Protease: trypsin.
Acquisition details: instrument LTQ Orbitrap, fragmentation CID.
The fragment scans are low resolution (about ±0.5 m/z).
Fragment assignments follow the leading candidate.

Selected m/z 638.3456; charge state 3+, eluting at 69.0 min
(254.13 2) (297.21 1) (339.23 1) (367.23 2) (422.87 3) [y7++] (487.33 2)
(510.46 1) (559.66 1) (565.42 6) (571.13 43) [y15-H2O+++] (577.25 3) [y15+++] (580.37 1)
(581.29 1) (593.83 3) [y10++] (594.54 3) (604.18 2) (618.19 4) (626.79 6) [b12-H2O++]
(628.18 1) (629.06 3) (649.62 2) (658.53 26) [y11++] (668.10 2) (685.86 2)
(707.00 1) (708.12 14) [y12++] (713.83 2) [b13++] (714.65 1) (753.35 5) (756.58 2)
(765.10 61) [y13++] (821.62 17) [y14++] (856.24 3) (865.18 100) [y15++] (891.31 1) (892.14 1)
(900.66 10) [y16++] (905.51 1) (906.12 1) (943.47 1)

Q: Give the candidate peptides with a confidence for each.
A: LASINVENVESNRQALR (prob. 99%)